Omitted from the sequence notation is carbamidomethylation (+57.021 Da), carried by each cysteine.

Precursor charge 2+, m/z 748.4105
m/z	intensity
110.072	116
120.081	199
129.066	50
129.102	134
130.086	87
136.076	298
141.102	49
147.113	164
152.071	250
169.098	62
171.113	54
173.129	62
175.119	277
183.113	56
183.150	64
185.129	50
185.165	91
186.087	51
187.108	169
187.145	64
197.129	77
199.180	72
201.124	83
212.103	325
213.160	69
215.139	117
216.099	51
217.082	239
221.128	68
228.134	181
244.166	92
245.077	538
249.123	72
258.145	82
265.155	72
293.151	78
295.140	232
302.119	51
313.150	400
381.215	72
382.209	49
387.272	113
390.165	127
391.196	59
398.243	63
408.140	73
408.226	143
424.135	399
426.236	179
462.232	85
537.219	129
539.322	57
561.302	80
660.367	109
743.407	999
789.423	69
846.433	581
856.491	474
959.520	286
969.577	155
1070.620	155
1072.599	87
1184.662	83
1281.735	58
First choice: DVPNTILPSGDLVR - 99%
Formula: C65H110N18O22; Bond coverage: 7 of 13; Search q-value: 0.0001; Residues the ladder does not order: D1-P3, P8-D11, L12-V13
Identified fragments: y1 = 175.119 | a2 = 187.108 | int. PNT-H2O = 295.140 | int. PNT = 313.150 | y3 = 387.272 | int. PNTI = 426.236 | int. PNTIL = 539.322 | y7 = 743.407 | y8 = 856.491 | y9 = 969.577 | y10 = 1070.620 | y11 = 1184.662

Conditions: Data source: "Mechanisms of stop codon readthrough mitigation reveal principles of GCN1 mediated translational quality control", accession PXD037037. Organisms in this study: Caenorhabditis elegans and Homo sapiens. Protease: trypsin. Fragmentation was carried out by HCD, with Q Exactive HF as the instrument.